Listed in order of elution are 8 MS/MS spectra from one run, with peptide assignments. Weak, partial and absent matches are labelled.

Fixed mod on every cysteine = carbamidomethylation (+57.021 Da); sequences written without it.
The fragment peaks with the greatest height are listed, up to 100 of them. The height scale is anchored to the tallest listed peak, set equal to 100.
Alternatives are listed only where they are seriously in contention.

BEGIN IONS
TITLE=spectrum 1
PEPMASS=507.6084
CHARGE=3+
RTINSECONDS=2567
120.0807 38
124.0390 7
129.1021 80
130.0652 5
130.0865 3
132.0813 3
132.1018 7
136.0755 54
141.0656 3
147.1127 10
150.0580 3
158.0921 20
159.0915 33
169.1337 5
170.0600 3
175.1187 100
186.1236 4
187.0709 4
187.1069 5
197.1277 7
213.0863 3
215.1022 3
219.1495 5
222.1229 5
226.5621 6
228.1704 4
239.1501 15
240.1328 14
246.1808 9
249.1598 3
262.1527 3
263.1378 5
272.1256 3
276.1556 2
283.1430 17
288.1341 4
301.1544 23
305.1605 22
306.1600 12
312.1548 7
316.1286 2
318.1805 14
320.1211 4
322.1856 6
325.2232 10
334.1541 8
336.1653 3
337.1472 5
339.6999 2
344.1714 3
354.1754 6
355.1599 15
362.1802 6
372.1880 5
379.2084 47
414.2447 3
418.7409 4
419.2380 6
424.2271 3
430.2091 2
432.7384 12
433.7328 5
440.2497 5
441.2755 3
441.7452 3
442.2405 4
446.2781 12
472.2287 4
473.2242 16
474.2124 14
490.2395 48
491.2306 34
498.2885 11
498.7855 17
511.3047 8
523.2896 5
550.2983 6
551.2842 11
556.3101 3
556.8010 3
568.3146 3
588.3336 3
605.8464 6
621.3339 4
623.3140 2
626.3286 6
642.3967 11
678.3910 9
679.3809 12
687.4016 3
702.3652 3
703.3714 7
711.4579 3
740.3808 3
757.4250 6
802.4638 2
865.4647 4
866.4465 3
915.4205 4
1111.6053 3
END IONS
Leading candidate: YFVDDGIKTVHVK
Match probability: 90%
Competing matches: none
Ion assignments:
y(1) +K 147.1127
y(2) +V 246.1808
y(6) 711.4579
y(8) 2+ +GI 441.2755
y(9) 2+ +D 498.7855
y(10) +D 1111.6053
y(10) 2+ 556.3101
y(11) 2+ +V 605.8464
y(12) 2+ +F 679.3809
y(1)-H2O 129.1021
y(1)-NH3 130.0865
y(2)-H2O 228.1704
a(2) 283.1430
immonium F 120.0807
immonium Y 136.0755

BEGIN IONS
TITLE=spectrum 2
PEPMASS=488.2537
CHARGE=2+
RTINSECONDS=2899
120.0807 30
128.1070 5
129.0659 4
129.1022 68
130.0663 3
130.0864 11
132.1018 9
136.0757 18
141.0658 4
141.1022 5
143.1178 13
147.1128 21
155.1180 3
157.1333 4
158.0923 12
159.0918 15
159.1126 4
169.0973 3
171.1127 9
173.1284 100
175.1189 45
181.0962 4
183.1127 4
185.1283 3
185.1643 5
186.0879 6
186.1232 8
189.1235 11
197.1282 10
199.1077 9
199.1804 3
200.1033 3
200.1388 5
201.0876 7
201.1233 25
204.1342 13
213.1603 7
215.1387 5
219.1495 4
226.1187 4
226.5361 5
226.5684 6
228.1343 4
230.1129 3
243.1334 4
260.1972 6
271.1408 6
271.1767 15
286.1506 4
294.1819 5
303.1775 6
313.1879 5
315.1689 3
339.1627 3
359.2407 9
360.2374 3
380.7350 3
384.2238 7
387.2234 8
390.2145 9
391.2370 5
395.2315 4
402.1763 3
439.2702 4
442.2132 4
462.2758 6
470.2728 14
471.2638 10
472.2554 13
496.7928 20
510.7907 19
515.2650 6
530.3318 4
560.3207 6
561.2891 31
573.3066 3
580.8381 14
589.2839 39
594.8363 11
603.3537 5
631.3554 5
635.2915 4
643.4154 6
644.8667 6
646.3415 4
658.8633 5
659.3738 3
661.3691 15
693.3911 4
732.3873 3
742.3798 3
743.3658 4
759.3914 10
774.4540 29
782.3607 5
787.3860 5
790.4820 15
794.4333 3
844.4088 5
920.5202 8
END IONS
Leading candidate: GRGGGGFPTGL
Match probability: 45%
Competing matches: another sequence or form (prob. 55%)
Ion assignments:
y(1) +L 132.1018
y(2) +G 189.1235
y(4) +PT 387.2234
b(6) 442.2132
b(7) +F 589.2839
b(9) +PT 787.3860
b(10) +G 844.4088
y(2)-H2O 171.1127
y(6)-H2O 573.3066
a(7) 561.2891
a(9) 759.3914
immonium F 120.0807

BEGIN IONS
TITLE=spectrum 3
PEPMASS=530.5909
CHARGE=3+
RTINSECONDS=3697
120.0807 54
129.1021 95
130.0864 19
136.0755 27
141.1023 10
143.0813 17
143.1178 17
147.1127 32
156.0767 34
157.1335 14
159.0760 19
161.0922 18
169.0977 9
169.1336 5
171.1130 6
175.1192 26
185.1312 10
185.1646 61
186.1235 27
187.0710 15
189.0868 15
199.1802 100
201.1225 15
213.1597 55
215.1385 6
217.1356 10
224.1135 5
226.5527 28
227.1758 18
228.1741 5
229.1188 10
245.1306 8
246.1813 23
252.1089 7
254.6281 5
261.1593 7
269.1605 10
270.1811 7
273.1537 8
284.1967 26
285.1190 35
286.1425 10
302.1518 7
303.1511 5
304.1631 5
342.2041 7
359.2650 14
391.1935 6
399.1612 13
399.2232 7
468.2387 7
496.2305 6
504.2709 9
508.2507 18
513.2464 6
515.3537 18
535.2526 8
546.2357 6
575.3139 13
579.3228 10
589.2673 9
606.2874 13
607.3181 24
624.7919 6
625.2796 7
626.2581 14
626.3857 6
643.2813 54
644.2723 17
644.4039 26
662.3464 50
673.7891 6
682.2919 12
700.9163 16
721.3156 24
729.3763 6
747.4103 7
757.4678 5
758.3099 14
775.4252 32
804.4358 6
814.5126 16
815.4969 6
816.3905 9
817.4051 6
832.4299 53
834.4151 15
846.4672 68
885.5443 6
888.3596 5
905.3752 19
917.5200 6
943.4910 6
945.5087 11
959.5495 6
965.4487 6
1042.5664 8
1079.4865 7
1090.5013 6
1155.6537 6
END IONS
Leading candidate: IIDASGKFDPFNHE
Match probability: 99%
Competing matches: none
Ion assignments:
y(2) +HE 285.1190
y(3) +N 399.1612
y(4) +F 546.2357
y(5) +P 643.2813
y(6) +D 758.3099
y(7) +F 905.3752
y(9) +GK 1090.5013
y(10) 2+ +S 589.2673
y(11) 2+ +A 624.7919
y(12) 2+ +D 682.2919
b(2) +II 227.1758
b(3) +D 342.2041
y(5)-H2O 625.2796
y(5)-NH3 626.2581
y(7)-NH3 888.3596
y(12)-NH3 2+ 673.7891
a(2) 199.1802
internal-SGK 273.1537
internal-PFNH 496.2305
immonium F 120.0807

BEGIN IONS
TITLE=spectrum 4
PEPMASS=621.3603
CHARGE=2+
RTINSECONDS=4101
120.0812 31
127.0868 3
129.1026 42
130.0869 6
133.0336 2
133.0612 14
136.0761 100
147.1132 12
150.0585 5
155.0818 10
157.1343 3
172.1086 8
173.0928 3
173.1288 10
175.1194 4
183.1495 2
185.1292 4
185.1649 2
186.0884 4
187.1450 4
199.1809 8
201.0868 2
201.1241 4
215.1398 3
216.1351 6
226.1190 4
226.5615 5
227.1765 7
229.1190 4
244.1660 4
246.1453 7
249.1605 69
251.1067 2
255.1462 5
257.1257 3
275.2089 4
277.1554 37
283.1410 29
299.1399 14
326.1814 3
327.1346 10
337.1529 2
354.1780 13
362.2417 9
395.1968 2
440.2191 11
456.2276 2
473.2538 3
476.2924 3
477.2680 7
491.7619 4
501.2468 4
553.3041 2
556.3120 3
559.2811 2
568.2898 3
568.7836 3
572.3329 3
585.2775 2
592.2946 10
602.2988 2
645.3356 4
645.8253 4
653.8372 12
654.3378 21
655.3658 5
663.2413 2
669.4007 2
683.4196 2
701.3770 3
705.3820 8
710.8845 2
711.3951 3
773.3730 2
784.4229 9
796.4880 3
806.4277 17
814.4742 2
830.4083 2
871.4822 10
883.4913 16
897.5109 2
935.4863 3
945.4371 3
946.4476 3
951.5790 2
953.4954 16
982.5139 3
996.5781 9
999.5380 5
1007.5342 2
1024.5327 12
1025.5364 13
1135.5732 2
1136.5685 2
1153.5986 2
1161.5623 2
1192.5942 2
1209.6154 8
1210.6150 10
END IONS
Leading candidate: AEGGKLVEVLIN
Match probability: 60%
Competing matches: another sequence or form (prob. 40%)
Ion assignments:
y(1) +N 133.0612
y(2) +I 246.1453
b(2) +AE 201.0868
b(6) 556.3120
b(8) +VE 784.4229
b(9) +V 883.4913
b(10) +L 996.5781
y(2)-NH3 229.1190
a(2) 173.0928

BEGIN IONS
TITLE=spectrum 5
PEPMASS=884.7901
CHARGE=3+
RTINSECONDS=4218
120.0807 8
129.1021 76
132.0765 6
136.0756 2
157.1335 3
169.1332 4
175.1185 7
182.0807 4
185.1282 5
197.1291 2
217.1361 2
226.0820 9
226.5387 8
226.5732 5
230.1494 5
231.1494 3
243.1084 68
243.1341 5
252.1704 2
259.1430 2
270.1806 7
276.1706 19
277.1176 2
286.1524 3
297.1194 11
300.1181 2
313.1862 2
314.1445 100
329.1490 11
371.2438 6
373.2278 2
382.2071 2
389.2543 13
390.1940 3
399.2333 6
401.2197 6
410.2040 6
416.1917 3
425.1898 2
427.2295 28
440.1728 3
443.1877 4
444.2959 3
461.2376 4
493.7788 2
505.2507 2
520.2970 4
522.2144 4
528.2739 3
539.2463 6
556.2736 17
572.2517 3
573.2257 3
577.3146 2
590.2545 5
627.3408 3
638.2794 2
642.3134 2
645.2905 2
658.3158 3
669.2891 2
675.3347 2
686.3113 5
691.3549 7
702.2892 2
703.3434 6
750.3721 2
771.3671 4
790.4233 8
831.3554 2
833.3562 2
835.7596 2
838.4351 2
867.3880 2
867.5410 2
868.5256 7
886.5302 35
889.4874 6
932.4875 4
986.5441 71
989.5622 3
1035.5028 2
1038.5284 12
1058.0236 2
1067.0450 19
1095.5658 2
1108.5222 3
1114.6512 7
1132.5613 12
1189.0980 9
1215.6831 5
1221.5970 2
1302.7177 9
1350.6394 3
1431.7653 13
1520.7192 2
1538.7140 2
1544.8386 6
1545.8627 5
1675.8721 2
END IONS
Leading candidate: FKLMGPDSTMIESTKPVVSVCAVR
Match probability: 99%
Competing matches: none
Ion assignments:
y(1) +R 175.1185
y(4) +CAV 505.2507
y(6) +SV 691.3549
y(7) +V 790.4233
y(8) +V 889.4874
y(9) +P 986.5441
y(9) 2+ 493.7788
y(10) +K 1114.6512
y(11) +T 1215.6831
y(12) +S 1302.7177
y(13) +E 1431.7653
y(14) +I 1544.8386
y(15) +M 1675.8721
y(15) 2+ 838.4351
y(17) 2+ +ST 932.4875
y(19) 2+ +PD 1038.5284
y(20) 2+ +G 1067.0450
y(21) 2+ +M 1132.5613
y(22) 2+ +L 1189.0980
b(2) +FK 276.1706
b(3) +L 389.2543
b(4) +M 520.2970
b(5) +G 577.3146
b(10) 1108.5222
b(11) +I 1221.5970
b(12) +E 1350.6394
b(14) +ST 1538.7140
y(20)-H2O 2+ 1058.0236
b(2)-NH3 259.1430
b(3)-H2O 371.2438
b(14)-H2O 1520.7192
internal-PDS 300.1181
internal-KLM 373.2278
internal-PDSTMI 645.2905
immonium F 120.0807

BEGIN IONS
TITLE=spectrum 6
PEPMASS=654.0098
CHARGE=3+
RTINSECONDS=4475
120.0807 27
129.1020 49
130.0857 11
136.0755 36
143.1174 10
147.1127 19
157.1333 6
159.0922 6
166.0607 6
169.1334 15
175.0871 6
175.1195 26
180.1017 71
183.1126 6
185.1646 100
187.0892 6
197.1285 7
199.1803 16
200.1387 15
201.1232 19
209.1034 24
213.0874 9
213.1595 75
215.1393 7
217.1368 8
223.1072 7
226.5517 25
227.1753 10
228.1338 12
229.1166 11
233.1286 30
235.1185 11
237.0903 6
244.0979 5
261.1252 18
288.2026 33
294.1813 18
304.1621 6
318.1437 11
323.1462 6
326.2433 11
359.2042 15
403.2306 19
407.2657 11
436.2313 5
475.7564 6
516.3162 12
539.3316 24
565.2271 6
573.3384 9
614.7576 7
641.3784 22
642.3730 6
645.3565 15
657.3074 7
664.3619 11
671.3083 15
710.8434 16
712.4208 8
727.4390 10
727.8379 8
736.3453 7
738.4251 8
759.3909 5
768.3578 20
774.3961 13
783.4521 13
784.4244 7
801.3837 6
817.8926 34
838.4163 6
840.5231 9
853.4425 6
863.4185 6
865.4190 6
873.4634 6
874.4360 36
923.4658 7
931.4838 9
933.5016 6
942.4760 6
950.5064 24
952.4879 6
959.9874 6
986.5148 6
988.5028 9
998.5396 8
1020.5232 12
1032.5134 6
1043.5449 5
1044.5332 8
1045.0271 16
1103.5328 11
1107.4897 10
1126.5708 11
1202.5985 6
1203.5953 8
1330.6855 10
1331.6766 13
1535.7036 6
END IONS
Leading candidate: VLIVDGDEVSQAAPHLFK with a sodium ion in place of a proton (+21.982 Da); the site is not settled
Match probability: 45%
Competing matches: VLIVDGDEVSQAAPHIFK, carrying a sodium ion in place of a proton (+21.982 Da) at an undetermined site (prob. 45%)
Ion assignments for the first candidate:
y(1) +K 147.1127
y(2) +F 294.1813
y(3) +L 407.2657
y(5) +PH 641.3784
y(6) +A 712.4208
y(7) +A 783.4521
y(9) +SQ 998.5396
y(13) 2+ 710.8434
y(14) +D 1535.7036
y(14) 2+ 768.3578
y(15) 2+ +V 817.8926
y(16) 2+ +I 874.4360
b(2) +VL 213.1595
b(3) +I 326.2433
b(8) 863.4185
y(1)-H2O 129.1020
y(1)-NH3 130.0857
a(2) 185.1646
immonium F 120.0807

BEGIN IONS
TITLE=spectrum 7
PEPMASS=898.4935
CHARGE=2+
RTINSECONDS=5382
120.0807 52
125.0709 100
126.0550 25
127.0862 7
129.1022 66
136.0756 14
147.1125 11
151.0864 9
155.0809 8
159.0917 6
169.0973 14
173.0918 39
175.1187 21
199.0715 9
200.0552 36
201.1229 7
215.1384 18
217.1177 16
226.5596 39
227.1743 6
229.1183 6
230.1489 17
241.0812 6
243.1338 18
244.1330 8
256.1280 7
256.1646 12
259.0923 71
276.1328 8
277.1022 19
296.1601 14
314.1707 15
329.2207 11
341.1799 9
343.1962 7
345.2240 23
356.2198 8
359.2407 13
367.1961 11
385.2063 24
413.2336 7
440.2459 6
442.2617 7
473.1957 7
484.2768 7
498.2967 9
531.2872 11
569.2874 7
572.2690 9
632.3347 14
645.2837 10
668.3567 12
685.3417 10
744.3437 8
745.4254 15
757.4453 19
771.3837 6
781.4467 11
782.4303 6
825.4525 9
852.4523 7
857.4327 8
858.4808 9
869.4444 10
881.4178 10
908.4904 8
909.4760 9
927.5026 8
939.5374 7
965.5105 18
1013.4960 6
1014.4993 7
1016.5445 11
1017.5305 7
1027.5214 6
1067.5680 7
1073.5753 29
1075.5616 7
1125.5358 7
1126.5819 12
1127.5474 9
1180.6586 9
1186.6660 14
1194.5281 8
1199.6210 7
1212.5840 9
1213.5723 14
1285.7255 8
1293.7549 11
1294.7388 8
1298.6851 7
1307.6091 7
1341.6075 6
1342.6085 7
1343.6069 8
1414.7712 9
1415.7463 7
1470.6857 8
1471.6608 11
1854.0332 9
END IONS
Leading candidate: EIAAIVTQIIVDKNDPG
Match probability: 99%
Competing matches: none
Ion assignments:
y(2) +PG 173.0918
y(6) 645.2837
y(7) +V 744.3437
y(8) +I 857.4327
y(11) +TQI 1199.6210
y(12) +V 1298.6851
b(2) +EI 243.1338
b(3) +A 314.1707
b(4) +A 385.2063
b(5) +I 498.2967
b(9) 939.5374
y(2)-H2O 155.0809
y(16)-NH3 2+ 825.4525
b(3)-H2O 296.1601
b(4)-H2O 367.1961
b(16)-NH3 2+ 852.4523
a(2) 215.1384

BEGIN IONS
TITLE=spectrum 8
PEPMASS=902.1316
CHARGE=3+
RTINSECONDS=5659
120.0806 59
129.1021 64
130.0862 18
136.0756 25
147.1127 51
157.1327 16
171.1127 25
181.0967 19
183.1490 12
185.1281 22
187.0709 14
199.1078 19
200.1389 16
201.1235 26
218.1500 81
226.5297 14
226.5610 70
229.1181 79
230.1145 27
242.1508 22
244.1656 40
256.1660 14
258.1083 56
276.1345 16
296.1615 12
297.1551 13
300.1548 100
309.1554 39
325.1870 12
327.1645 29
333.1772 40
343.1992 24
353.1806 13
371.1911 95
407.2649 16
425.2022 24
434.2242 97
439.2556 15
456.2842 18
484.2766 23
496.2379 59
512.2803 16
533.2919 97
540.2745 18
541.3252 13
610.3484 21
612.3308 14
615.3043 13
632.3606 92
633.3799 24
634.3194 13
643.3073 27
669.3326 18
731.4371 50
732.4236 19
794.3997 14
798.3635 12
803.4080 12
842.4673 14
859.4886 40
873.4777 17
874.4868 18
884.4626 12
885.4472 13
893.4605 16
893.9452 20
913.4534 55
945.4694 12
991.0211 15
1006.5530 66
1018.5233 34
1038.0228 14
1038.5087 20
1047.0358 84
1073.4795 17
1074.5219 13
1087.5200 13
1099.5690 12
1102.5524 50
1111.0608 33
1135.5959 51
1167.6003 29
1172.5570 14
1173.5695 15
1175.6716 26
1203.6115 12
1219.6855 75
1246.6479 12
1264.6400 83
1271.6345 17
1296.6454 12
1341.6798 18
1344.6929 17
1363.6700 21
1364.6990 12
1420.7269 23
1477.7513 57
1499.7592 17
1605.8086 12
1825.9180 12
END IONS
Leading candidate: no peptide assigned

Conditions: Biological source: Fervidobacterium pennivorans DSM 9078. The sample: strain: DSM 9078; genome: CP003260. Digestion: trypsin. These spectra were measured on Orbitrap Exploris 480.